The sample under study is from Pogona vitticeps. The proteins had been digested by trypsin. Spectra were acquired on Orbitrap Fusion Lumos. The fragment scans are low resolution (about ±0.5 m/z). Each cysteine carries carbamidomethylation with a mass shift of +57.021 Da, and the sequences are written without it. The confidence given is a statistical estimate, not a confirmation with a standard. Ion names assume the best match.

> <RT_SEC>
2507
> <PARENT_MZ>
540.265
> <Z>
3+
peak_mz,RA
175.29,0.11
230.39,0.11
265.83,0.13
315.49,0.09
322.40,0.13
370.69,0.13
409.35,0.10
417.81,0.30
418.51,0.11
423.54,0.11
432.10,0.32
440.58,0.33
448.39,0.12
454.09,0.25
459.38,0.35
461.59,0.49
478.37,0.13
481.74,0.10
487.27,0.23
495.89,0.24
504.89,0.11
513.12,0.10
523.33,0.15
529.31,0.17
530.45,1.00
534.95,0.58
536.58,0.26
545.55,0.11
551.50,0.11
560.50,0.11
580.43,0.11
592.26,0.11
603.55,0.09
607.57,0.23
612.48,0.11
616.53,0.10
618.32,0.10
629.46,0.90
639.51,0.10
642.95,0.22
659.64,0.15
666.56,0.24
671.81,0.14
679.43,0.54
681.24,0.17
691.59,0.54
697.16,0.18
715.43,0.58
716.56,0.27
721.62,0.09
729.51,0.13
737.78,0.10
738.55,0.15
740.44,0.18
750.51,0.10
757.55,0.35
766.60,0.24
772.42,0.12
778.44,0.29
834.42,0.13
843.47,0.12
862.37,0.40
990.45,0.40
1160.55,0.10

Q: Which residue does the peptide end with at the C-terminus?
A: R = arginine.

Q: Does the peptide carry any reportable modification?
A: None to report.

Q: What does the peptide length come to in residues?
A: Residues: 14.

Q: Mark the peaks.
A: y(1) 175.29 | y(2) 322.40 | y(3) 459.38 | y(3)^2 230.39 | y(4) 530.45 | y(4)^2 265.83 | y(5) 629.46 | y(5)^2 315.49 | y(6) 757.55 | y(10)^2 616.53 | y(13)^2 766.60 | b(7) 715.43 | b(8) 862.37 | b(8)^2 432.10 | b(9) 990.45 | b(9)^2 495.89 | b(10)^2 545.55 | b(11) 1160.55 | y(6)-17 740.44 | b(10)-18^2 536.58 | b(7) isotope 716.56

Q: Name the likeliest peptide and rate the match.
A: SGDQRGNFQVAHFR
How sure: confident, 99%

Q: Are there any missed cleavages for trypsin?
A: After R5; 1 in total.

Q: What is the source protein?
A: Phosphatidylethanolamine-binding protein 1 (PEBP1, A0A6J0SCF1), residues 142 to 155.

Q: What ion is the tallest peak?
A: m/z 530.45 corresponds to y(4), i.e. the last 4 residues (AHFR), charge 1+.